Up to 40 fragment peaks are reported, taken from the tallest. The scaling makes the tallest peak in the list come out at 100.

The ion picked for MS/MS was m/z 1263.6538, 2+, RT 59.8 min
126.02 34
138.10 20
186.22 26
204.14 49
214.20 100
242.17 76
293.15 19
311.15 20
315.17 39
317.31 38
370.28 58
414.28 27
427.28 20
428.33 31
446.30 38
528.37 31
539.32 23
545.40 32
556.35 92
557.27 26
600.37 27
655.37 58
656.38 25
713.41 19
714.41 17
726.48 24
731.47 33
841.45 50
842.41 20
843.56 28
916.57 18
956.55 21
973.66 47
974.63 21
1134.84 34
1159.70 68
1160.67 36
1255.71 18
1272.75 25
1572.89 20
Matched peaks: 186.22 = y2-H2O+, 204.14 = y2+, 214.20 = a2+, 242.17 = b2+, 317.31 = y3+, 370.28 = b3+, 427.28 = b4+, 428.33 = y4-H2O+, 446.30 = y4+, 528.37 = a5+ or y5-NH3+, 539.32 = b5-NH3+, 545.40 = y5+, 556.35 = b5+, 557.27 = b5+ 13C, 655.37 = b6+, 656.38 = b6+ 13C, 713.41 = y7-H2O+, 726.48 = b7+, 731.47 = y7+, 841.45 = b8+, 842.41 = b8+ 13C, 843.56 = y17++, 916.57 = y9+, 956.55 = y10-NH3+, 973.66 = y10+, 974.63 = y10+ 13C, 1159.70 = y12+, 1160.67 = y12+ 13C, 1272.75 = y13+, 1572.89 = y16+
Peptide: [Carbamidomethyl]-ALQGEVADLGDQLGEGGKSVVELGK
Conf.: 0.75
Runners-up: something unlisted, 0.25
Observed mass: 2525.293 Da

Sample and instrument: Derived from Exaiptasia diaphana. Recorded for this sample: material: host tissue fraction (symbionts removed). The proteins underwent trypsin digestion. Data were collected with HCD fragmentation on Orbitrap Fusion Lumos. Low-resolution MS/MS; allow 0.5 m/z on fragment masses.